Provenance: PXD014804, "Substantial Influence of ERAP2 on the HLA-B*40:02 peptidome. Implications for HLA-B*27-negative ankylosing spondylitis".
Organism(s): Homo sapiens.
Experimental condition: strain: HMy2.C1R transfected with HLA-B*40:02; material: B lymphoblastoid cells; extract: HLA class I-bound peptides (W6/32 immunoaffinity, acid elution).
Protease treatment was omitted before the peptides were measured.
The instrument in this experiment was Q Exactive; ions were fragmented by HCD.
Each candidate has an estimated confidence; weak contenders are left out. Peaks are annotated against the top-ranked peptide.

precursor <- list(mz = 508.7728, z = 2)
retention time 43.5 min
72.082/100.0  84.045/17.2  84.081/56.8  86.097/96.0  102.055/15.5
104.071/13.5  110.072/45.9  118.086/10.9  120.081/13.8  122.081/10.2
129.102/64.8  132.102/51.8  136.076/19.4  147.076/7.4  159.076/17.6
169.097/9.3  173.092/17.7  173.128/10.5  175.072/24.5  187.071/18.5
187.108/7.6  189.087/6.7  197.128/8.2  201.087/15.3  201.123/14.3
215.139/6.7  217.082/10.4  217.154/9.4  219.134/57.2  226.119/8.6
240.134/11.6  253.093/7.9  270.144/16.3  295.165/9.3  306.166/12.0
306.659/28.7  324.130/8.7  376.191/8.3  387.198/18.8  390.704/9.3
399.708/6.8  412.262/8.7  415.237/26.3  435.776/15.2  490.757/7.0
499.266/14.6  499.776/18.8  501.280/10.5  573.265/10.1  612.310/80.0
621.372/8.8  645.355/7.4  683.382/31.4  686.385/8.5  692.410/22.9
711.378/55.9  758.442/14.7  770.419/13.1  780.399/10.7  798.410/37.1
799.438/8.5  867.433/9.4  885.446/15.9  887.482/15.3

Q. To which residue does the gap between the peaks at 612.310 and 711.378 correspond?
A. That is a gap of 99.068, so it matches valine (V) (residue mass 99.068).

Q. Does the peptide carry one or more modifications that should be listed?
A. No.

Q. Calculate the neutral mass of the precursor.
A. 1015.531 Da, obtained as 2 × (m/z − 1.00728).

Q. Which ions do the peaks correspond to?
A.
mz,ion
132.10,y1
219.13,y2
306.17,y3
387.20,b3
612.31,b5
306.66,b5(2+)
711.38,b6
798.41,b7
399.71,b7(2+)
885.45,b8
201.12,y2-18
780.40,b7-18
390.70,b7-18(2+)
867.43,b8-18
683.38,a6
770.42,a7
147.08,int. SS-28
169.10,int. VS-18
175.07,int. SS
187.11,int. VS
226.12,int. PQ
72.08,imm(V)
84.05,imm(E-18)
86.10,imm(L/I)
102.06,imm(E)

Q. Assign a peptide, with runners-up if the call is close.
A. RETPQVSSL (confidence 99%)

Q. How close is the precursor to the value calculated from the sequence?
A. The expected m/z is 508.7722, making the error +1.2 ppm.

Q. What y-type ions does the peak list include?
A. y1, y2 and y3.

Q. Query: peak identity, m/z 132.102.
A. The ion y1 accounts for m/z 132.102: the last residue (L), charge 1+.

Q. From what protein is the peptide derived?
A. Zinc finger protein 805 (ZNF805, Q5CZA5), residues 619 to 627 (shared; other genes: 1).